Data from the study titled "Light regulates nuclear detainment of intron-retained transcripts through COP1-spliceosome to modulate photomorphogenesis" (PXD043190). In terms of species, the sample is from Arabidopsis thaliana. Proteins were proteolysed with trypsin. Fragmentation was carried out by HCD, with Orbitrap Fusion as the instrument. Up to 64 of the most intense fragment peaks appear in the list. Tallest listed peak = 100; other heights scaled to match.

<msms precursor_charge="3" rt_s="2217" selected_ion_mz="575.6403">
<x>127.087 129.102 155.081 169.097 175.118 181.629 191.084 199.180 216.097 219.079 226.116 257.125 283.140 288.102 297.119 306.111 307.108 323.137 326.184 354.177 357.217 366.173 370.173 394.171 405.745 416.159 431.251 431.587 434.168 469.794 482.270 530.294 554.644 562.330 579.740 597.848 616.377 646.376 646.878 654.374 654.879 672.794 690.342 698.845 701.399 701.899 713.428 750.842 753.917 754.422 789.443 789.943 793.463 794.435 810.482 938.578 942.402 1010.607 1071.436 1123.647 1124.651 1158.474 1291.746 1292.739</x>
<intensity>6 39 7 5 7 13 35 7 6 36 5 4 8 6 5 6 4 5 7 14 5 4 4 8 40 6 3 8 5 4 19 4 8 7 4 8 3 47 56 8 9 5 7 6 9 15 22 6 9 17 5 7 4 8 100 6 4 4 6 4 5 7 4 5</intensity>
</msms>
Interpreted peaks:
175.118 → y1 +R
616.377 → y5
713.428 → y6 +P
357.217 → y6++
810.482 → y7 +P
405.745 → y7++
938.578 → y8 +K
469.794 → y8++
1123.647 → y11 +GGA
562.330 → y11++
597.848 → y12++ +A
1291.746 → y13 +P
646.376 → y13++
753.917 → y15++ +SQ
789.443 → y16++ +A
219.079 → b2 +M[Oxidation]A
306.111 → b3 +S
434.168 → b4 +Q
793.463 → y7-NH3
701.399 → y14-H2O++
701.899 → y14-NH3++
155.081 → b2-CH4SO
288.102 → b3-H2O
370.173 → b4-CH4SO
416.159 → b4-H2O
191.084 → a2
169.097 → int. PA
216.097 → int. SQ
226.116 → int. QP
257.125 → int. AGGA
283.140 → int. PAGG
354.177 → int. QPAG
482.270 → int. PAGGAK
646.878 → y13++ isotope
789.943 → y16++ isotope
1124.651 → y11 isotope
1292.739 → y13 isotope
Peptide candidates:
#1 M[Oxidation]ASQPAGGAKPPTVQIR, probability 99%
Calculated mass: 1723.9039 Da; Backbone bonds with an ion: 11 of 16; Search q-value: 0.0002; Protein's organism: Arabidopsis thaliana; Order not fixed by the main ion series: G7-A9, T13-I16